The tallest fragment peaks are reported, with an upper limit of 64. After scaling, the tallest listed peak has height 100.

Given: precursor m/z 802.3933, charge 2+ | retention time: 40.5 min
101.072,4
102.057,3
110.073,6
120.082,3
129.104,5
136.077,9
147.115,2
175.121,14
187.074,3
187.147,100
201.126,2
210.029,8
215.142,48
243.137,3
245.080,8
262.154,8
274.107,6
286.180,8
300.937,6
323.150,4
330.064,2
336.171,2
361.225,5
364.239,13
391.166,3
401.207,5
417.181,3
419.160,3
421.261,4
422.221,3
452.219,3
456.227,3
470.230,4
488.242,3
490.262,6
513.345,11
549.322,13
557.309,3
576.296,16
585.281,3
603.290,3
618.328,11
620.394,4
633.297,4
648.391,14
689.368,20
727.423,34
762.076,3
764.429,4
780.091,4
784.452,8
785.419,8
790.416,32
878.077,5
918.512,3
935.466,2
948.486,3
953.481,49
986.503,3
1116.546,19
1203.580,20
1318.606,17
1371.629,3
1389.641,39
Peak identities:
175.121  y1 +R
262.154  y2 +S
361.225  y3 +V
618.328  y5 +QE
689.368  y6 +A
790.416  y7 +T
953.481  y8 +Y
1116.546  y9 +Y
1203.580  y10 +S
1318.606  y11 +D
1389.641  y12 +A
215.142  b2 +TI
286.180  b3 +A
401.207  b4 +D
488.242  b5 +S
935.466  y8-18
1371.629  y12-18
470.230  b5-18
633.297  b6-18
187.147  a2
187.074  int. AD
274.107  int. ADS
101.072  immonium Q
102.057  immonium E
136.077  immonium Y
Best candidate: TIADSYYTAQEVSR
Estimated confidence: 99%
Formula: C69H106N18O26 | Theoretical neutral mass: 1602.7526 Da | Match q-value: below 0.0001 | Neutral mass: 1602.772 Da | Order taken from the database: T1-I2, Q10-E11

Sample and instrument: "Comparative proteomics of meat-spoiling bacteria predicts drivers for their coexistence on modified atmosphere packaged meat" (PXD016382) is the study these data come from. Conditions of this sample: material: bacterial cells; medium: meat simulation medium; time: exponential growth phase. Protease used: trypsin. Mass spectrometer: Q Exactive HF-X. Fragmentation method: HCD.